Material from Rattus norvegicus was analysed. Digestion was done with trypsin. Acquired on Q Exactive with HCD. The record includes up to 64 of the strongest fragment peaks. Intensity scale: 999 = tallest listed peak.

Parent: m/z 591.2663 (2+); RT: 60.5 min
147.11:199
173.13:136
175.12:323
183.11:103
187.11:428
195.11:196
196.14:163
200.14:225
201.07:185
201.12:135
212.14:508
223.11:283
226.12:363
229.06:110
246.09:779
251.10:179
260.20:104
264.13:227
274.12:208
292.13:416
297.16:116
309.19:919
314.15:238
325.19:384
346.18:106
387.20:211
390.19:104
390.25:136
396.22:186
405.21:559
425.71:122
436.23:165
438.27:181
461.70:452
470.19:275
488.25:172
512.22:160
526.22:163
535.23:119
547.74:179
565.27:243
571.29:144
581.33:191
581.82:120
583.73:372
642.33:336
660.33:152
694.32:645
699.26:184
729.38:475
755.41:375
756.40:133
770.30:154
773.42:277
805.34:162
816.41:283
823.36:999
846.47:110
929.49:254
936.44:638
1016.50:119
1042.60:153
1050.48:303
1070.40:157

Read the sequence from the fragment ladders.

Neutral mass 1180.518 Da (precursor m/z 591.2663, 2+).

y series, read from the C-terminus, starting from water plus a proton (19.018):
y1 175.12: +156.10 = R
y3 436.23: +261.11 = a gap (could be F + N, in either order)
y4 565.27: +129.04 = E
y5 694.32: +129.05 = E
y6 823.36: +129.04 = E
y7 936.44: +113.08 = L/I
y8 1050.48: +114.04 = N
Whole peptide (MH+) minus the last y ion: 131.05 = M

Partial sequence: MNLEEE[261.11 Da]R. I and L are not distinguished.

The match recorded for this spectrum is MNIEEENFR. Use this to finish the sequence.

NF accounts for the 261.11 gap (calc. 261.111).
Calculated mass 1180.518 Da; observed 1180.518 Da.

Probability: 99%
Labelled peaks: 175.12 = y1 | 436.23 = y3 | 565.27 = y4 | 694.32 = y5 | 823.36 = y6 | 936.44 = y7 | 1050.48 = y8 | 246.09 = b2 | 805.34 = y6-H2O | 229.06 = b2-NH3